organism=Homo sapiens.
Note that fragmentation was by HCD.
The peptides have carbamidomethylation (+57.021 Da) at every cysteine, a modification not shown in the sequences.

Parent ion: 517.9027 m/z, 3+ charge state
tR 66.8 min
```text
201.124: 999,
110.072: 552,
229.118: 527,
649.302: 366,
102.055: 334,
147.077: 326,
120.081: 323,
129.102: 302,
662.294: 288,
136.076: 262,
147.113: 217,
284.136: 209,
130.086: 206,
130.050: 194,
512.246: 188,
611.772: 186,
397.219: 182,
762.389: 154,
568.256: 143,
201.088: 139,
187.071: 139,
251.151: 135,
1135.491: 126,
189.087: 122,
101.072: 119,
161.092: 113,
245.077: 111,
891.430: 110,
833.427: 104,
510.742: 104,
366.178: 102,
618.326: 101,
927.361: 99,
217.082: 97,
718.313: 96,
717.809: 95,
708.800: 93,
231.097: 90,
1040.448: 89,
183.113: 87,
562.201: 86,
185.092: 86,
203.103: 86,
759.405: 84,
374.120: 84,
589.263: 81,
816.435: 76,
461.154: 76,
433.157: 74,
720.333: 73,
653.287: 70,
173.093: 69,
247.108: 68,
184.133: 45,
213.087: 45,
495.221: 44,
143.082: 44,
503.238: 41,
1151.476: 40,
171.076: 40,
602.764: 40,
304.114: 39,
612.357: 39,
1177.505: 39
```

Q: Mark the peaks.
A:
147.08,y1
284.14,y2
397.22,y3
512.25,y4
649.30,y5
762.39,y6
891.43,y7
510.74,y8^2
1135.49,y9
568.26,y9^2
611.77,y10^2
662.29,y11^2
229.12,b2
1040.45,b9
130.05,y1-17
495.22,y4-17
602.76,y10-18^2
653.29,y11-18^2
717.81,y12-18^2
201.12,a2
161.09,int TS-28
171.08,int TS-18
189.09,int TS
203.10,int ET-28
213.09,int ET-18
217.08,int DE-28
231.10,int ET
245.08,int DE
251.15,int IH
304.11,int TSD
366.18,int IHD
374.12,int DEE
433.16,int ETSD
461.15,int SDEE
503.24,int HDLH
101.07,immonium Q
102.06,immonium E
110.07,immonium H
718.31,y12-18^2 13C

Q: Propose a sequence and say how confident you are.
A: VETSDEEIHDLHQ (confidence 0.99)

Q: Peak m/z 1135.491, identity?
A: The peak at m/z 1135.491 is assigned to y9, which represents the last 9 residues (DEEIHDLHQ), charge 1+.

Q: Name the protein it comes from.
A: Epoxide hydrolase 1 (EPHX1, P07099), residues 53 to 65.